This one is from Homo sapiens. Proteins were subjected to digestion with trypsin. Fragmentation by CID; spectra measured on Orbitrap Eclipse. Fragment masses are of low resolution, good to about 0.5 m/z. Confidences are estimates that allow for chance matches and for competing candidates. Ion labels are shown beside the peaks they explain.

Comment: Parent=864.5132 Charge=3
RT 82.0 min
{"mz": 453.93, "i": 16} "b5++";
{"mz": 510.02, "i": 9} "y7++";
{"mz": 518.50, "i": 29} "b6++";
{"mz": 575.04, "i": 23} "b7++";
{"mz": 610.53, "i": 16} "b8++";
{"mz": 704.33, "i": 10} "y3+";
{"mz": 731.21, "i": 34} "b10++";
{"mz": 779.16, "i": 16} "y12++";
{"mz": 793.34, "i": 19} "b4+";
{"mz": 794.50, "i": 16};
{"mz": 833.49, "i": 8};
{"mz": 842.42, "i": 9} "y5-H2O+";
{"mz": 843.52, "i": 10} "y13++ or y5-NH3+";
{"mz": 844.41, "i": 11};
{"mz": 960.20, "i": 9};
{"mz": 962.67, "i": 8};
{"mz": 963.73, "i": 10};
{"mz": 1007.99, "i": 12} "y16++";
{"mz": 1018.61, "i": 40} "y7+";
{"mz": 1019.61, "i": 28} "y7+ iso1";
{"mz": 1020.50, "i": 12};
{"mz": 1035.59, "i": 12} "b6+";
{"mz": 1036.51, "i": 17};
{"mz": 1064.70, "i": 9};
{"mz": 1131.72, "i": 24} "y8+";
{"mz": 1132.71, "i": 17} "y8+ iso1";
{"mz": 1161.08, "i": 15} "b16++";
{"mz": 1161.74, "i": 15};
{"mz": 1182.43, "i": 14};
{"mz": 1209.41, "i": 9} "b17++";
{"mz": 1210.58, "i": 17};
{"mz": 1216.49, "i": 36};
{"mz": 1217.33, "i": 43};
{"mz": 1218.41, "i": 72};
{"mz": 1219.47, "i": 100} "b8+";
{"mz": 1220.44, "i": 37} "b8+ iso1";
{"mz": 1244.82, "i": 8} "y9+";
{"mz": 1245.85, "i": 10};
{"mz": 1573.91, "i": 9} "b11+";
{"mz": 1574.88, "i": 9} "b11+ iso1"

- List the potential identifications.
  [TMTpro]-C[Carbamidomethyl]ISQLELAQLIGTGVK[TMTpro]PR, 99%

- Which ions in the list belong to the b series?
  b4, b5, b6, b7, b8, b10, b11, b16 and b17.